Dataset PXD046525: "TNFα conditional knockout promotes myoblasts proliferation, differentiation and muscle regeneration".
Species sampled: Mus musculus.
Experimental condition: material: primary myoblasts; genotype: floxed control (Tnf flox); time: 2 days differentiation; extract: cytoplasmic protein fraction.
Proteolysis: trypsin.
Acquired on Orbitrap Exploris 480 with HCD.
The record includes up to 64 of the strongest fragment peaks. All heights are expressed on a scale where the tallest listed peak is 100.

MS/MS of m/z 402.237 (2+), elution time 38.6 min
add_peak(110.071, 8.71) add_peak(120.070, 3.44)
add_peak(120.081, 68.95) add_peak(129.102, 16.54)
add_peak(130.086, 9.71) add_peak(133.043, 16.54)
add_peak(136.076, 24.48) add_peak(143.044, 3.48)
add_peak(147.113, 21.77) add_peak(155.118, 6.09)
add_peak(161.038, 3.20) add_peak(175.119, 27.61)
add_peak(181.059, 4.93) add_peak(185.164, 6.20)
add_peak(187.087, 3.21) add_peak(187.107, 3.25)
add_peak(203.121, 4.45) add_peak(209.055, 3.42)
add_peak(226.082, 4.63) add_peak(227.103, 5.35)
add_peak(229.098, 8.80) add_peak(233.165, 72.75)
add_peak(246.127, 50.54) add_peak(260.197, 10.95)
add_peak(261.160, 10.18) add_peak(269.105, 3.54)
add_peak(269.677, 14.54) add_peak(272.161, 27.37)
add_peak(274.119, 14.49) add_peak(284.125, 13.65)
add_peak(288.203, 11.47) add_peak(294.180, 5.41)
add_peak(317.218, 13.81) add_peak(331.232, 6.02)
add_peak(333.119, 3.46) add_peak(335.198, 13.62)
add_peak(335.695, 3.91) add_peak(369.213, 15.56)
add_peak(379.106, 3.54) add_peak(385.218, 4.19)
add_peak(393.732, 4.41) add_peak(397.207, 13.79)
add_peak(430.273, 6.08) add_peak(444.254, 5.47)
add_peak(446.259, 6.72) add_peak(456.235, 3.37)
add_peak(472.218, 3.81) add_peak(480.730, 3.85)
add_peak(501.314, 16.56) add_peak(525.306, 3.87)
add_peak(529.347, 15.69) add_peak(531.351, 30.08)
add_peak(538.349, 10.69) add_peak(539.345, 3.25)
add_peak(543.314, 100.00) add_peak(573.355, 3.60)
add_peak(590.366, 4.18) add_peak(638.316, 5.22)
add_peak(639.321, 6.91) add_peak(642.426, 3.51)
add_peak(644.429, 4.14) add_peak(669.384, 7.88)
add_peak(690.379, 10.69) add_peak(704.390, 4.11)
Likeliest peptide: LFPEGIK - almost certain, 99%
Modifications: none | Elemental formula: C39H62N8O10 | Calculated monoisotopic mass: 802.4589 Da | Bond coverage: 6 of 6 | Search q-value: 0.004 | Precursor neutral mass: 802.459 Da | Cleavage: one end was not made by the enzyme | Residues whose order the peaks leave open: none
Interpreted peaks:
543.31: y(5)
233.17: a(2)
120.08: F immonium
272.16: y(5)^2+
147.11: y(1)
129.10: y(1)-H2O
317.22: y(3)
397.21: int PEGI
284.13: int PEG
260.20: y(2)
690.38: y(6)
261.16: b(2)
130.09: y(1)-NH3
446.26: y(4)
227.10: int PE
525.31: y(5)-H2O